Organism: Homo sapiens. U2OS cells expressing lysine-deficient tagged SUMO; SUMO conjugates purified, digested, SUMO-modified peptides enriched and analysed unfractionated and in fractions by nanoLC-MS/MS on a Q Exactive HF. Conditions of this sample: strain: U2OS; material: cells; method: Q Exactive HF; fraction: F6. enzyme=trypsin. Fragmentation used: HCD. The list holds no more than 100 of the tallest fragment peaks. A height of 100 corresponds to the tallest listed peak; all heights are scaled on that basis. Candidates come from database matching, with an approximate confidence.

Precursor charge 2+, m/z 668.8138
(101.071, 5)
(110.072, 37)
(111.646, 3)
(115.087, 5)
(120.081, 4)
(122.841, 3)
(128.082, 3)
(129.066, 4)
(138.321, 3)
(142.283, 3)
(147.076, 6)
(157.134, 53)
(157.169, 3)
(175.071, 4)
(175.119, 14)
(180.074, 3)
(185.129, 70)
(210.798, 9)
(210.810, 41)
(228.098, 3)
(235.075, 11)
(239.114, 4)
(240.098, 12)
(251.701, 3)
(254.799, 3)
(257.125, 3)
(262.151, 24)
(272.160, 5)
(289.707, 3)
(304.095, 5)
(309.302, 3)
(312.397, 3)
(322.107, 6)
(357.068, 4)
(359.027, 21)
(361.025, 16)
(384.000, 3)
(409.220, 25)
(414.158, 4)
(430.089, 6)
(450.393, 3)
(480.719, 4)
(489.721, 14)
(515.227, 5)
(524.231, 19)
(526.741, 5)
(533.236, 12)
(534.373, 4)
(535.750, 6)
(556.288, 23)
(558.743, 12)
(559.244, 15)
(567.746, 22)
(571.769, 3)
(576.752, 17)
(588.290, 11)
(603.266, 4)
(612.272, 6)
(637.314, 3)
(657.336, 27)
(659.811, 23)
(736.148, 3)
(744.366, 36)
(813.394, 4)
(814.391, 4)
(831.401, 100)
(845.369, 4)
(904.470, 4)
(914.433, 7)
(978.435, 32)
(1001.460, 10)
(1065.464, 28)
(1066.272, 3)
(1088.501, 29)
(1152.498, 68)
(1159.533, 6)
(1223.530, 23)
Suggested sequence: IASSM[+15.9949]SSTFFSR, near certain, 99%
PTMs: oxidation on M5; Chemical formula: C57H89N15O20S; Theoretical neutral mass: 1335.6129 Da; Backbone bonds with an ion: 11 of 11; Protein: E3 ubiquitin-protein ligase MARCHF7 (MARCHF7, Q9H992); Protein positions: 286-297; Precursor neutral mass: 1335.613 Da; Residues whose order the peaks leave open: none
Fragment matches: 120.081 -> imm F; 147.076 -> internal SS-CO; 157.134 -> a2; 175.071 -> internal SS; 175.119 -> y1; 185.129 -> b2; 235.075 -> internal SM[+15.9949]; 262.151 -> y2; 272.160 -> b3; 304.095 -> internal SSM[+15.9949]-H2O; 322.107 -> internal SSM[+15.9949]; 409.220 -> y3; 480.719 -> y8-H2O++; 489.721 -> y8++; 524.231 -> y9-H2O++; 533.236 -> y9++; 556.288 -> y4; 567.746 -> y10-H2O++; 576.752 -> y10++; 603.266 -> y11-H2O++; 612.272 -> y11++; 657.336 -> y5; 659.811 -> prec-H2O++; 744.366 -> y6; 813.394 -> y7-H2O; 831.401 -> y7; 914.433 -> y8-CH4SO; 978.435 -> y8; 1065.464 -> y9; 1088.501 -> y10-CH4SO; 1152.498 -> y10; 1159.533 -> y11-CH4SO; 1223.530 -> y11